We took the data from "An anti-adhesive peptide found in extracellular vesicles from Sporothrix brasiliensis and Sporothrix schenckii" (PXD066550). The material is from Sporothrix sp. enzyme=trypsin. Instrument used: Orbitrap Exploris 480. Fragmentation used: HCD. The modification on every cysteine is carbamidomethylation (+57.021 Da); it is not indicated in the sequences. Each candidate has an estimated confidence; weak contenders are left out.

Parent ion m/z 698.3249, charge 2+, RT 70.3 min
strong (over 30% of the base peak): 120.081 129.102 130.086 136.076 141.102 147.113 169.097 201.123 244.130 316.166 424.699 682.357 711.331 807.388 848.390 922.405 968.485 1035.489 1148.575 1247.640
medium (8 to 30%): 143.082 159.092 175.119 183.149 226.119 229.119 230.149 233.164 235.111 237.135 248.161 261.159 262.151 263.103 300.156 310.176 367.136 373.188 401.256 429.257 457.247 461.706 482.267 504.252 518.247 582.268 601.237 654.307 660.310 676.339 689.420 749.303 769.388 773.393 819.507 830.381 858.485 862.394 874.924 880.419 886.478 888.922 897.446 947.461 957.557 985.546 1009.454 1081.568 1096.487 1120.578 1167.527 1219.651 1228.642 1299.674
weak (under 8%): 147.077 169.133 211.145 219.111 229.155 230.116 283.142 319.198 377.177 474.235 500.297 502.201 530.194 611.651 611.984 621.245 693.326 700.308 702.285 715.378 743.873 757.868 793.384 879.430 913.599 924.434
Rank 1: DIASFIQEDDSR 90%
Elemental formula: C58H90N16O24
Error: +2.8 ppm
Intensity explained: 14%
Backbone bonds with an ion: 9 of 11
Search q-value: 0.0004
Peak identities:
120.08,Imm-F
201.12,a2
229.12,b2
175.12,y1
862.39,y7
1167.53,y10
749.30,y6
262.15,y2
1096.49,y9
1009.45,y8
300.16,b3
377.18,y3
621.25,y5
Likely co-fragmented peptide: FDYRPQDLIVHGGDYATK [z=3] - y1 147.11, y2 248.16, b2 263.10, y3 319.20, b4 582.27, y6 654.31, y7 711.33, y8 848.39, b7 922.41, y9 947.46, b8 1035.49, b9 1148.58, b10 1247.64